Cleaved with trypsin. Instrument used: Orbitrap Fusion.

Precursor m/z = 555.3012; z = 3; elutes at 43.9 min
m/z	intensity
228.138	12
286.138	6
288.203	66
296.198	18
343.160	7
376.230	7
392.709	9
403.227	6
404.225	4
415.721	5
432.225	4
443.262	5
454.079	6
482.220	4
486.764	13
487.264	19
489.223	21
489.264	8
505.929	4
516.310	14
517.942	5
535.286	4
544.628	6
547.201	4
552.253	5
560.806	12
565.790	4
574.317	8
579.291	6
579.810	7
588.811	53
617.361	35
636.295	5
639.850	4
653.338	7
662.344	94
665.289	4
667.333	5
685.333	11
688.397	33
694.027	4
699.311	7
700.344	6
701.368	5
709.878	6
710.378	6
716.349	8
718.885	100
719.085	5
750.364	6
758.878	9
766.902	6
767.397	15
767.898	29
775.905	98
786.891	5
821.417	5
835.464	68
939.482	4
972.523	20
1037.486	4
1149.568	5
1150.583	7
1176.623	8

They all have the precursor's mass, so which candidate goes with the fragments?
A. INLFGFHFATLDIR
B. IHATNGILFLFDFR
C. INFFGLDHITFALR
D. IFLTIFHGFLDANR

Best fit: A

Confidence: confident, 99%
Annotation: 228.138: b2; 288.203: y2; 403.227: y3; 432.225: int(NLFG); 486.764: y8²⁺; 489.223: int(FGFH); 516.310: y4; 565.790: b10-H2O²⁺; 579.810: y10-H2O²⁺; 588.811: y10²⁺; 617.361: y5; 653.338: y11-H2O²⁺; 662.344: y11²⁺; 688.397: y6; 709.878: y12-H2O²⁺; 710.378: y12-NH3²⁺; 718.885: y12²⁺; 766.902: y13-H2O²⁺; 767.397: y13-NH3²⁺; 775.905: y13²⁺; 835.464: y7; 972.523: y8; 1176.623: y10